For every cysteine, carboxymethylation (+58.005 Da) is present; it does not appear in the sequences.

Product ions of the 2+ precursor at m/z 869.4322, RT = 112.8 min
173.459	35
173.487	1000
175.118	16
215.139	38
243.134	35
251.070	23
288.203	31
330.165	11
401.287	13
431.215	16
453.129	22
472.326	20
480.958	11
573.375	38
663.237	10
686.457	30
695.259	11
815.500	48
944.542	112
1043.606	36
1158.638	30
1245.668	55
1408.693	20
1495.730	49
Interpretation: LESM[+31.9898]SDVEELTALLR
Probability: 90%
Mods: dioxidation on M4
Molecular formula: C72H124N18O29S
Calculated monoisotopic mass: 1736.8502 Da
Precursor error: -0.2 ppm
Share of listed intensity explained: 36%
Cleavages seen: 13 of 14
Observed mass: 1736.850 Da
Order not shown by the fragments: L1-E2
Identified fragments: 175.12 y1 | 215.14 a2 | 243.13 b2 | 288.20 y2 | 330.17 b3 | 401.29 y3 | 453.13 internal SM[+31.9898]SD | 472.33 y4 | 573.38 y5 | 686.46 y6 | 695.26 b6 | 815.50 y7 | 944.54 y8 | 1043.61 y9 | 1158.64 y10 | 1245.67 y11 | 1408.69 y12 | 1495.73 y13

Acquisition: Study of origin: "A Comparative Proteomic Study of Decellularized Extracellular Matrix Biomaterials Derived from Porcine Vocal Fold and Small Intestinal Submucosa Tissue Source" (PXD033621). Origin (species): Sus scrofa. The sample: material: small intestinal submucosa; treatment: decellularized (commercial). The proteins were cleaved with trypsin. Measured on Orbitrap Fusion.